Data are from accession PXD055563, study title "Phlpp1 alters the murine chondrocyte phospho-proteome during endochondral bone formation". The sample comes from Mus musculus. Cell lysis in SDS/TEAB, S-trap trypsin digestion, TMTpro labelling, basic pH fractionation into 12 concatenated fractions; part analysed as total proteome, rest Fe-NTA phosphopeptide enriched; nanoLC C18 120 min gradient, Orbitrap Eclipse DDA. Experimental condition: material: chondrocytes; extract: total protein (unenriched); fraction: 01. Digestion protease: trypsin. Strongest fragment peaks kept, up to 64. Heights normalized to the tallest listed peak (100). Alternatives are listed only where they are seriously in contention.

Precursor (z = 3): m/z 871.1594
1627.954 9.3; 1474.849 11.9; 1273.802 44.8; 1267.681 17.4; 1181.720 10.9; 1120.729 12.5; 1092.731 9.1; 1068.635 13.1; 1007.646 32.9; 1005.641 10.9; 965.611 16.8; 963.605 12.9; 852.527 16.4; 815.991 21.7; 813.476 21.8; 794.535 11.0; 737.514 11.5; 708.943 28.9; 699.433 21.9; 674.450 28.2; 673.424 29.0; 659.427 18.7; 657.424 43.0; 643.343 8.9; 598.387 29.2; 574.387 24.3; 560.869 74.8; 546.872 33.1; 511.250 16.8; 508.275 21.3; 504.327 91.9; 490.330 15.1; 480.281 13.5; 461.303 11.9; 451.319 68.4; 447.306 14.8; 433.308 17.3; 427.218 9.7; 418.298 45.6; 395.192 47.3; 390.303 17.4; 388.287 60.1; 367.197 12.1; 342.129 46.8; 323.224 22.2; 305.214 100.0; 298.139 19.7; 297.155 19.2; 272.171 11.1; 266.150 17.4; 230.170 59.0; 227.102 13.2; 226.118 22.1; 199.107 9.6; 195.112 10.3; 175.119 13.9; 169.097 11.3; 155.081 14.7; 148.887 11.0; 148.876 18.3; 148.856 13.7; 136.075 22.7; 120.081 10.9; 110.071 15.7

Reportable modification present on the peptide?
Yes, this peptide has a TMTpro tag on K3 and a TMTpro tag on K17.

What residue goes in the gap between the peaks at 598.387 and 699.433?
Delta = 101.046; match: threonine (T) (residue mass 101.048).

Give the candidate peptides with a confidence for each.
QLK(tmtpro)PPAELYPEDINTFK(tmtpro)
Match probability: 0.99

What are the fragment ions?
451.32 is y1; 598.39 is y2; 699.43 is y3; 813.48 is y4; 1267.68 is y8; 674.45 is b3; 1068.64 is b7; 1181.72 is b8; 433.31 is y1-H2O; 657.42 is b3-NH3; 120.08 is immonium F; 136.08 is immonium Y; 305.21 is intact tag

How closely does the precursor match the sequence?
The calculated m/z is 871.1591, so the error is +0.4 ppm.